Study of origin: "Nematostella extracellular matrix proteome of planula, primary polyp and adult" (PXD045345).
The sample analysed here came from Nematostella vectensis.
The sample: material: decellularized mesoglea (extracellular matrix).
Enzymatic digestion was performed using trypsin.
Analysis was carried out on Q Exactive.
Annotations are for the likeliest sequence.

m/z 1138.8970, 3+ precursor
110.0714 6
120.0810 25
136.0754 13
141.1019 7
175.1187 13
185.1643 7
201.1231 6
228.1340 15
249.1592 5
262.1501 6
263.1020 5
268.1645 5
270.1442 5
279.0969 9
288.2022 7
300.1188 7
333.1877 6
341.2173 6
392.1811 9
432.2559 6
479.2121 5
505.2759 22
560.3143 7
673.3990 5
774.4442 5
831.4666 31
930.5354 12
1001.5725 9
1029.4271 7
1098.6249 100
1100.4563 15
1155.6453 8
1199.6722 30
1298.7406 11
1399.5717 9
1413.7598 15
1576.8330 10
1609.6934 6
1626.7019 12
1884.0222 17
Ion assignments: 110.07: immonium H, 120.08: immonium F, 136.08: immonium Y, 175.12: y1, 201.12: int VT, 228.13: int QV, 262.15: y2, 263.10: b2, 268.16: int PAV, 270.14: int TPA, 279.10: int YD, 300.12: int PSD, 333.19: y3, 341.22: int IQV, 392.18: int IYD, 432.26: y4, 479.21: int YDVT, 560.31: y5, 673.40: y6, 774.44: y7, 831.47: y8, 930.54: y9, 1001.57: y10, 1029.43: b9, 1098.62: y11, 1100.46: b10, 1199.67: y12, 1298.74: y13, 1399.57: b13, 1413.76: y14, 1576.83: y15, 1626.70: b16
Likeliest peptide: FDDGDTIQHAPSDVGAVIYDVTPAVGTIQVASR - 0.99
Chemical formula: C149H232N40O52 | Theoretical neutral mass: 3413.6739 Da | Mass error: -1.4 ppm | Matched intensity: 84% | Bonds covered: 20 of 32 | Organism: Nematostella vectensis | Neutral mass: 3413.669 Da